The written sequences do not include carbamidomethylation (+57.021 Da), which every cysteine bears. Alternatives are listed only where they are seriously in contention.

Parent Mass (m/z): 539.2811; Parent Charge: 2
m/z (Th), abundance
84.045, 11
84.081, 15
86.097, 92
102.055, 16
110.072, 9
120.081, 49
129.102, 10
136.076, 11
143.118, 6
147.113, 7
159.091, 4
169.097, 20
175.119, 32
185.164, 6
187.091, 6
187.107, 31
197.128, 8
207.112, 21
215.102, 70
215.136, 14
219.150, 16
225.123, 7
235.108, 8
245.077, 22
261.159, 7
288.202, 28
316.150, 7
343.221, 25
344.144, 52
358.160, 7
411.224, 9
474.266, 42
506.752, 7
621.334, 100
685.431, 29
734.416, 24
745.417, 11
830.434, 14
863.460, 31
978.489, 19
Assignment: VDEIFGQ[Deamidated]LR [99%]
Mods: deamidation on Q7; Monoisotopic mass: 1076.5502 Da; Precursor mass error: -2.4 ppm; Bond coverage: 7 of 8; Species: Homo sapiens; Stretches of unproven order: G6-Q7
Labelled peaks: 621.334 (y5) | 86.097 (L/I immonium) | 215.102 (b2) | 344.144 (b3) | 120.081 (F immonium) | 474.266 (y4) | 175.119 (y1) | 863.460 (y7) | 187.107 (a2) | 288.202 (y2) | 734.416 (y6) | 245.077 (internal-DE) | 978.489 (y8) | 102.055 (E immonium) | 84.045 (E-H2O immonium) | 316.150 (a3) | 358.160 (internal-DEI) | 261.159 (internal-IF)

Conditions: The material is from Homo sapiens. Recorded for this sample: method: label-free. For digestion, trypsin was used. Fragmentation mode: HCD.